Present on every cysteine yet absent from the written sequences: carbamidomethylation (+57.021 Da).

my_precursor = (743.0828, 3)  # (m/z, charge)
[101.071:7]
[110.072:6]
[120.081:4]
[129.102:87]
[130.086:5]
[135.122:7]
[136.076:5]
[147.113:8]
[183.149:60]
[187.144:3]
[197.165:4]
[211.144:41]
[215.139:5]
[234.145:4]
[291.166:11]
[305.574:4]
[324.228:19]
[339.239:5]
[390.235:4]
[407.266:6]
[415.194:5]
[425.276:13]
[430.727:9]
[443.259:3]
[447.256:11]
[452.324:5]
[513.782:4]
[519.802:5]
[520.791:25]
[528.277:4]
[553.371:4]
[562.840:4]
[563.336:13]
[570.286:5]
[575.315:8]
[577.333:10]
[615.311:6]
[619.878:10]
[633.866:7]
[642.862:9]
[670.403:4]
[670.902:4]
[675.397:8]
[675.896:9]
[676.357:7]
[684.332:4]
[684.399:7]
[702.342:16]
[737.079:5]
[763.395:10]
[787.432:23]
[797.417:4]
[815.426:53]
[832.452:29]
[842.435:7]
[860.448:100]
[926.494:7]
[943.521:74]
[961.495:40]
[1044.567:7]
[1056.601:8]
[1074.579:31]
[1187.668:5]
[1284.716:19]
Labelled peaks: 860.448 [y10], 129.102 [y1-H2O], 943.521 [b8], 183.149 [int(PI-CO)], 815.426 [b7], 211.144 [int(PI)], 961.495 [y11], 1074.579 [y12], 520.791 [b9^2+], 787.432 [a7], 324.228 [int(PIL)], 1284.716 [y14], 702.342 [b6], 425.276 [int(PILT)], 291.166 [y3], 447.256 [y5], 577.333 [b10^2+], 763.395 [y9], 430.727 [y10^2+], 642.862 [y14^2+], 675.896 [b12-H2O^2+ isotope], 575.315 [y7], 147.113 [y1], 675.397 [b12-H2O^2+], 676.357 [y8], 684.399 [b12^2+], 842.435 [y10-H2O], 926.494 [b8-NH3], 615.311 [b5], 215.139 [int(LT)], 130.086 [y1-NH3], 737.079 [p-H2O^3+], 452.324 [int(LKPI)], 1187.668 [y13], 415.194 [b3], 339.239 [int(LKP)], 234.145 [y2], 797.417 [b7-H2O], 684.332 [b6-H2O], 528.277 [b4], 390.235 [y4], 187.144 [int(LT-CO)]
Top candidate: REELSSLKPILTPSTGAGVGSK
Confidence: confident
Chemical formula: C96H167N27O33; Calculated mass: 2226.2220 Da; Matched intensity: 84%; Backbone bonds with an ion: 18 of 21; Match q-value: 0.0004; Taxon: Mus musculus; Order taken from the database: R1-E3, G16-A17

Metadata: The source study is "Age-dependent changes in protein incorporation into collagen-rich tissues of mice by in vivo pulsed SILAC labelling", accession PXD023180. Sample origin: Mus musculus. Sample details: treatment: pulsed SILAC heavy lysine diet. Digestion was done with trypsin. The spectra were recorded with HCD fragmentation.